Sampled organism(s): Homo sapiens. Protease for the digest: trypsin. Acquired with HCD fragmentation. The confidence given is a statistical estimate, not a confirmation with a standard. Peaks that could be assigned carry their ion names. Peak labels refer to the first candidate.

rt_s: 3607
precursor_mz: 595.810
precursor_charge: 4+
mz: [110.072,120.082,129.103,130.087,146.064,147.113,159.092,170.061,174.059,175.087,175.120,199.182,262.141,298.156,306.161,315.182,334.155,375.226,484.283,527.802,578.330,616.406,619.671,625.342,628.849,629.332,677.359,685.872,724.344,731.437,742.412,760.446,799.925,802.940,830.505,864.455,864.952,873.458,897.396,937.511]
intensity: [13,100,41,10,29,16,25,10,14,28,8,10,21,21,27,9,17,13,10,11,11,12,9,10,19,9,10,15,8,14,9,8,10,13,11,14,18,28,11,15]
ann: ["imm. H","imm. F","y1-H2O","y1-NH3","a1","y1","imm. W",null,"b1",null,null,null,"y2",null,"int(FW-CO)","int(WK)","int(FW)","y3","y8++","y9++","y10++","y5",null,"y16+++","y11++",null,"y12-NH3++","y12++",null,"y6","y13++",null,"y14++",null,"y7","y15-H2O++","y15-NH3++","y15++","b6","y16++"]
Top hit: [+42.0106]-MFWKFDLNTTSHVDKLLDK 0.99
Modified residues: acetylation on the N-terminus; Formula: C110H166N26O31S; Monoisotopic mass: 2379.1933 Da; Backbone bonds with an ion: 16 of 18; From protein: Serine/threonine-protein phosphatase 6 regulatory subunit 2 (PPP6R2, O75170); Organism: Homo sapiens; Observed mass: 2379.211 Da; Order taken from the database: F2-W3, K15-L16